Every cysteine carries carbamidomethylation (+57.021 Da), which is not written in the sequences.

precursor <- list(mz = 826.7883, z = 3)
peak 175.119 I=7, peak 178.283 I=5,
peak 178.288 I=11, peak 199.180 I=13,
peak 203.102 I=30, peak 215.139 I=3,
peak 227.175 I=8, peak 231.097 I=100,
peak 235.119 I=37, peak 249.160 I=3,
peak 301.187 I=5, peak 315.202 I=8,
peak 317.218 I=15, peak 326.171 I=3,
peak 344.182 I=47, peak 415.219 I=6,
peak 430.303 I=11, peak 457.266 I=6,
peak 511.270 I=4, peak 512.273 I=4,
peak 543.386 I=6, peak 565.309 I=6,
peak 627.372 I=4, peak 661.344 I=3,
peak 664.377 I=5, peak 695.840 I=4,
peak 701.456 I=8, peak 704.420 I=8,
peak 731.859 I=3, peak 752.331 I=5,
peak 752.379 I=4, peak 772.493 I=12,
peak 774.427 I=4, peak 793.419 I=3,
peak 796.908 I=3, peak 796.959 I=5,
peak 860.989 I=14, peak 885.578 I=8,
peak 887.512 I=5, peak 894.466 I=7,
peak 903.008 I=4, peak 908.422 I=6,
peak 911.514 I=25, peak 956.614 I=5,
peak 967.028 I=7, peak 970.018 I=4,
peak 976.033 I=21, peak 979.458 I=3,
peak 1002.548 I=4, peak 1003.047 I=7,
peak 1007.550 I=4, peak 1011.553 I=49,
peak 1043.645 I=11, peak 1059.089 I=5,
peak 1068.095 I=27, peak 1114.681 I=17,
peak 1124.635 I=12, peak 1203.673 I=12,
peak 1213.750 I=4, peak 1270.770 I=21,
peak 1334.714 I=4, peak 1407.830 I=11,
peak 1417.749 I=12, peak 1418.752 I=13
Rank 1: TEIIAETGAGQHGVASALASALLGLK, 0.99
Modifications: none; Molecular formula: C108H184N30O36; Calculated monoisotopic mass: 2477.3490 Da; Precursor error: -2.4 ppm; Intensity explained: 73%; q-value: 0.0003; Protein match: Tryptophan synthase beta chain (trpB, Q8X7B6); Location: 104-129; Measured neutral mass: 2477.343 Da; Residues the ladder does not order: T1-E2, G8-A9, G10-Q11, S20-A21, G24-K26
Peak annotations: y3 (317.218) | y4 (430.303) | y5 (543.386) | y7 (701.456) | y8 (772.493) | y9 (885.578) | y10 (956.614) | y11 (1043.645) | y12 (1114.681) | y13 (1213.750) | y14 (1270.770) | y15 (1407.830) | y15 2+ (704.420) | y17 2+ (796.959) | y19 2+ (860.989) | y20 2+ (911.514) | y21 2+ (976.033) | y22 2+ (1011.553) | y23 2+ (1068.095) | y24 2+ (1124.635) | b2 (231.097) | b3 (344.182) | b4 (457.266) | y14-NH3 2+ (627.372) | y20-NH3 2+ (903.008) | y21-H2O 2+ (967.028) | y22-H2O 2+ (1002.548) | y22-NH3 2+ (1003.047) | y23-H2O 2+ (1059.089) | b3-H2O (326.171) | a2 (203.102) | internal-II-CO (199.180) | internal-II (227.175) | internal-IAET (415.219)

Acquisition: Species of origin: Escherichia coli. Experimental condition: run type: fraction series; strain: K12; material: affinity pull-down eluate from cell lysate; genotype: SPA-tagged nusG; treatment: anti-FLAG pull-down, bait NusG; extract: sulfo-SDA crosslinked tryptic peptides, peptide size exclusion fraction; fraction: SEC fraction 07. The peptides result from digestion with trypsin. The measurements were made on Orbitrap Fusion Lumos.